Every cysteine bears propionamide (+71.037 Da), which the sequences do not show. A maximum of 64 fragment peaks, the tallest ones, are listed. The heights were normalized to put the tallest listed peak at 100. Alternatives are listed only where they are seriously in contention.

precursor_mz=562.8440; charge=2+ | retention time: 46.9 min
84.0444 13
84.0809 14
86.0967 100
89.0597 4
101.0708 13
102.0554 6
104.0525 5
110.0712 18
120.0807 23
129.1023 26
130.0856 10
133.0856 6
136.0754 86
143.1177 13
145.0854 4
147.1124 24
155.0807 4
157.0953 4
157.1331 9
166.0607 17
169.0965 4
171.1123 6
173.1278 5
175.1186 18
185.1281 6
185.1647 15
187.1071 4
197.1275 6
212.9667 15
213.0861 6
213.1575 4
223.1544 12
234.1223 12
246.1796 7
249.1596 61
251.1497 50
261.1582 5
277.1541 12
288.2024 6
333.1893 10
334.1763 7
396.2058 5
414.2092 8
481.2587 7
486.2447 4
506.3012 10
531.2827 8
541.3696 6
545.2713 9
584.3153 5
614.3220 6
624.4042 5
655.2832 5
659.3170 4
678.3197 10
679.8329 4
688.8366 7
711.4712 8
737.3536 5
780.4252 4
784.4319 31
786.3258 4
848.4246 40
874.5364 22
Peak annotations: 147.1124 y1 +K; 246.1796 y2 +V; 541.3696 y5 +PVV; 711.4712 y7 +GL; 874.5364 y8 +Y; 506.3012 y9²⁺ +H; 251.1497 b2 +LH; 414.2092 b3 +Y; 584.3153 b5 +GL; 780.4252 b7 +PV; 129.1023 y1-H2O; 130.0856 y1-NH3; 396.2058 b3-H2O; 223.1544 a2; 143.1177 internal-GL-CO; 171.1123 internal-GL; 197.1275 internal-PV; 334.1763 internal-YGL; 84.0809 imm. K-NH3; 86.0967 imm. L/I; 110.0712 imm. H; 136.0754 imm. Y
Assignment: LHYGLPVVVK (prob. 0.99)
Monoisotopic mass: 1123.6754 Da; Share of listed intensity explained: 50%; Protein match: Catenin beta-1 (CTNNB1, Q0VCX4); Protein positions: 487-496

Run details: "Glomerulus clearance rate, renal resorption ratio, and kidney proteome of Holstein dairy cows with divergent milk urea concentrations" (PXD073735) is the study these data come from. The sample analysed here came from Bos taurus. The sample: strain: German Holstein; material: kidney cortex and medulla; medium: total mixed ration, 15% crude protein. Proteolysis was carried out with trypsin. What were the spectra measured on? Q Exactive HF.